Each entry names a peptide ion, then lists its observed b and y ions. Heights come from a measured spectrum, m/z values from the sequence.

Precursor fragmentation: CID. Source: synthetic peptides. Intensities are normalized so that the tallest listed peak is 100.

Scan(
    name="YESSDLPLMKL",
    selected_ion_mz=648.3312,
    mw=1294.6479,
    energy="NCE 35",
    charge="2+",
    mz_array=np.array([260.197, 293.113, 301.191, 380.145, 391.237, 415.246, 467.177, 502.278, 504.321, 566.800, 582.204, 582.784, 601.374, 695.288, 714.458, 792.341, 829.485, 905.425, 916.517, 1003.549, 1036.466, 1132.592, 1164.561]),
    intensity_array=np.array([19, 29, 1, 6, 8, 1, 2, 2, 5, 9, 100, 60, 50, 21, 14, 2, 8, 12, 10, 77, 31, 3, 4]),
    assignment=["y2", "b2", "y5^2", "b3", "y3", "y7^2", "b4", "y9^2", "y4", "y10^2", "b5", "b10^2", "y5", "b6", "y6", "b7", "y7", "b8", "y8", "y9", "b9", "y10", "b10"]
)

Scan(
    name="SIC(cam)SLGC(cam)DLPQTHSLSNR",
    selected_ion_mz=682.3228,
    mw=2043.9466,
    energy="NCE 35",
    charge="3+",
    mz_array=np.array([201.123, 245.143, 289.162, 357.188, 361.154, 376.194, 407.712, 448.186, 471.741, 489.278, 520.268, 561.270, 576.310, 576.810, 618.292, 634.323, 713.369, 714.338, 735.329, 742.849, 778.322, 799.391, 814.417, 835.387, 842.907, 893.349, 922.923, 935.925, 942.475, 979.465, 1006.433, 1039.528, 1103.486, 1152.612, 1231.545, 1267.639, 1332.592, 1427.670, 1469.651, 1484.691]),
    intensity_array=np.array([2, 1, 1, 2, 5, 1, 1, 2, 1, 1, 18, 5, 1, 20, 3, 6, 1, 11, 1, 95, 1, 16, 1, 1, 43, 4, 100, 1, 1, 1, 3, 1, 1, 1, 1, 1, 1, 1, 1, 1]),
    assignment=["b2", "y4^2", "y2", "y6^2", "b3", "y3", "y7^2", "b4", "y8^2", "y4", "y9^2", "b5", "y5", "y10^2", "b6", "y11^2", "y6", "y12^2", "b13^2", "y13^2", "b7", "y14^2", "y7", "b15^2", "y15^2", "b8", "y16^2", "b17^2", "y8", "y17^2", "b9", "y9", "b10", "y10", "b11", "y11", "b12", "y12", "b13", "y13"]
)

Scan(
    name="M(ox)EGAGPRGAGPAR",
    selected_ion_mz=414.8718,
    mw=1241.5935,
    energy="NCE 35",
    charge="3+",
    mz_array=np.array([172.108, 175.119, 200.619, 236.137, 246.156, 264.648, 277.085, 334.107, 343.209, 358.163, 386.674, 391.225, 400.230, 405.144, 422.193, 450.703, 455.254, 462.165, 471.267, 483.765, 499.230, 528.289, 534.748, 548.286, 559.218, 684.390, 715.319, 772.341, 843.378, 900.399]),
    intensity_array=np.array([2, 1, 2, 1, 1, 1, 10, 3, 4, 1, 1, 20, 7, 5, 1, 1, 12, 1, 1, 100, 1, 3, 1, 16, 1, 1, 1, 1, 1, 1]),
    assignment=["y3^2", "y1", "y4^2", "y5^2", "y2", "y6^2", "b2", "b3", "y3", "b7^2", "b8^2", "y8^2", "y4", "b4", "b9^2", "b10^2", "y10^2", "b5", "y5", "y11^2", "b11^2", "y6", "b12^2", "y12^2", "b6", "y7", "b7", "b8", "b9", "b10"]
)

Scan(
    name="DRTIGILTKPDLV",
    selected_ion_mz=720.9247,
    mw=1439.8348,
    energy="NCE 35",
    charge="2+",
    mz_array=np.array([231.170, 272.135, 346.197, 373.183, 385.232, 393.242, 443.250, 478.295, 486.267, 543.289, 548.330, 571.345, 585.361, 605.843, 656.373, 662.385, 663.411, 672.393, 769.457, 785.477, 870.504, 898.561, 955.582, 998.599, 1068.666, 1095.652, 1169.714, 1210.679, 1323.763, 1325.815]),
    intensity_array=np.array([2, 6, 1, 3, 4, 1, 35, 2, 5, 5, 10, 16, 6, 37, 35, 62, 100, 28, 29, 11, 27, 3, 5, 84, 2, 1, 3, 2, 1, 1]),
    assignment=["y2", "b2", "y3", "b3", "b7^2", "y7^2", "y4", "y9^2", "b4", "b5", "b10^2", "y5", "y11^2", "b11^2", "b6", "b12^2", "y12^2", "y6", "b7", "y7", "b8", "y8", "y9", "b9", "y10", "b10", "y11", "b11", "b12", "y12"]
)

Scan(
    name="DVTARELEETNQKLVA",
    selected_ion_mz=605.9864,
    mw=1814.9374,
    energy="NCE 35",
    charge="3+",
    mz_array=np.array([189.123, 215.103, 272.148, 279.684, 302.207, 316.150, 387.187, 387.229, 393.211, 430.302, 451.751, 457.733, 516.272, 522.254, 543.289, 558.361, 572.778, 572.814, 629.799, 637.335, 672.331, 672.404, 693.828, 715.386, 750.904, 757.876, 773.452, 785.415, 801.428, 814.418, 863.952, 902.494, 914.458, 1031.537, 1043.500, 1144.548, 1144.621, 1258.591, 1386.650, 1429.765, 1500.802, 1514.745]),
    intensity_array=np.array([1, 1, 1, 1, 1, 1, 1, 1, 1, 1, 1, 1, 2, 2, 21, 2, 1, 1, 1, 1, 1, 1, 2, 1, 1, 25, 15, 1, 4, 100, 58, 1, 1, 1, 1, 1, 1, 1, 1, 1, 1, 1]),
    assignment=["y2", "b2", "b5^2", "y5^2", "y3", "b3", "b4", "y7^2", "b7^2", "y4", "y8^2", "b8^2", "y9^2", "b9^2", "b5", "y5", "b10^2", "y10^2", "b11^2", "y11^2", "b6", "y6", "b12^2", "y12^2", "y13^2", "b13^2", "y7", "b7", "y14^2", "b14^2", "b15^2", "y8", "b8", "y9", "b9", "b10", "y10", "b11", "b12", "y12", "y13", "b13"]
)

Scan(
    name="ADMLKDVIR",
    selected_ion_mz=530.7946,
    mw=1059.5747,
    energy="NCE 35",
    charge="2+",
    mz_array=np.array([175.119, 187.071, 280.149, 288.203, 315.700, 318.112, 337.663, 372.242, 387.197, 387.271, 431.196, 437.763, 495.276, 502.298, 559.291, 630.393, 674.318, 743.477, 773.386, 874.518, 886.470, 989.545]),
    intensity_array=np.array([6, 1, 1, 4, 6, 22, 1, 5, 27, 27, 6, 100, 19, 50, 1, 70, 14, 29, 3, 7, 6, 1]),
    assignment=["y1", "b2", "b5^2", "y2", "y5^2", "b3", "b6^2", "y6^2", "b7^2", "y3", "b4", "y7^2", "y8^2", "y4", "b5", "y5", "b6", "y6", "b7", "y7", "b8", "y8"]
)

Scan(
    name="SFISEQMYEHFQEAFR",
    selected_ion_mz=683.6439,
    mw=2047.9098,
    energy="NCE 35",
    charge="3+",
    mz_array=np.array([197.116, 235.108, 322.187, 325.666, 348.192, 393.224, 399.201, 435.224, 467.730, 522.267, 532.251, 564.266, 613.783, 626.769, 650.326, 692.325, 700.303, 743.333, 764.332, 797.394, 807.854, 823.365, 828.854, 851.370, 864.372, 934.453, 937.906, 986.429, 1063.496, 1115.471, 1226.559, 1252.530, 1357.599, 1399.599, 1485.658, 1527.657]),
    intensity_array=np.array([1, 15, 1, 1, 9, 3, 1, 3, 7, 5, 4, 2, 11, 2, 3, 1, 1, 15, 3, 3, 16, 3, 4, 100, 2, 2, 1, 2, 1, 1, 1, 1, 1, 1, 1, 1]),
    assignment=["y3^2", "b2", "y2", "y5^2", "b3", "y3", "y6^2", "b4", "y7^2", "y4", "y8^2", "b5", "y9^2", "b10^2", "y5", "b6", "b11^2", "y11^2", "b12^2", "y6", "y12^2", "b7", "b13^2", "y13^2", "b14^2", "y7", "b15^2", "b8", "y8", "b9", "y9", "b10", "y10", "b11", "y11", "b12"]
)